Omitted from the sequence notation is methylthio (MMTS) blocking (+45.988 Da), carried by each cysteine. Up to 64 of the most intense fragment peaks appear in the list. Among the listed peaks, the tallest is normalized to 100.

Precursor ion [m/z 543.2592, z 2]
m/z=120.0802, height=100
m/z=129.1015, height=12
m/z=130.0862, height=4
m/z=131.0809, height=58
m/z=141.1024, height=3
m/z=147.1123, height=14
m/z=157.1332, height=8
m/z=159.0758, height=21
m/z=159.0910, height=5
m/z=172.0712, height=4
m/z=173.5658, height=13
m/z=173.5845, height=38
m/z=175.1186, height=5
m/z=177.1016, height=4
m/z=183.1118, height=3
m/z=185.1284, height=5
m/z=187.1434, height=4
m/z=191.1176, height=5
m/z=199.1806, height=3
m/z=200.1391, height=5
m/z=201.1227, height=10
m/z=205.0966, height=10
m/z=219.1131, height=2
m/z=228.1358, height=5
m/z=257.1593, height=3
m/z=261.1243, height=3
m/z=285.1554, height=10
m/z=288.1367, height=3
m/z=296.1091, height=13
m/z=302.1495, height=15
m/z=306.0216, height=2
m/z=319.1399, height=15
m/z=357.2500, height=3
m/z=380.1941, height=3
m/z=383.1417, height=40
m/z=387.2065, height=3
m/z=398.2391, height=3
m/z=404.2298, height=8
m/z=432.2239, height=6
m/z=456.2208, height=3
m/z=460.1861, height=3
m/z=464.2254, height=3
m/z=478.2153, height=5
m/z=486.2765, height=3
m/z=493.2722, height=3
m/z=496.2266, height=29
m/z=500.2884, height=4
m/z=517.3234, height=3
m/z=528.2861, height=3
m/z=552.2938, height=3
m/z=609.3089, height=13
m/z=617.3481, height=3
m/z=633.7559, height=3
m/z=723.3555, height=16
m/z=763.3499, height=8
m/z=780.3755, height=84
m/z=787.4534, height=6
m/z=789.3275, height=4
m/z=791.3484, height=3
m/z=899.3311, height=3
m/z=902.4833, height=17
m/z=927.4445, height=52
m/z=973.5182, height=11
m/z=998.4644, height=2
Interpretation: SAVGKM[+15.9949]LSCK, 98%
Matched intensity: 35%
Bonds covered: 5 of 9
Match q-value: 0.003
Taxon: Mus musculus
Precursor neutral mass: 1084.504 Da
Order not fixed by the main ion series: S1-A2, V3-M6
Assignments: y1-H2O (129.10), y1-NH3 (130.09), a2 (131.08), y1 (147.11), b2 (159.08), internal AVG (228.14), y2 (296.11), y3 (383.14), y8-CH4SO 2+ (432.22), y8 2+ (464.23), y4-H2O (478.22), y4 (496.23), y8 (927.44)

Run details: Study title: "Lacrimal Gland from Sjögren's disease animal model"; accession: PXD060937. The analysed material came from Mus musculus. Lacrimal glands lysed in 8 M urea buffer, sonicated; 200 µg protein digested with trypsin/Lys-C on S-Trap; nanoLC (C18, 120 min gradient) on Orbitrap Fusion, DDA top-20 HCD, label-free quantitation. Sample conditions: material: lacrimal gland; strain: BALB/c; health: healthy control; time: 38 weeks of age; extract: urea lysate, S-Trap tryptic digest. Digest: trypsin. The mass spectrometer used was Orbitrap Fusion ETD, with HCD as the fragmentation method.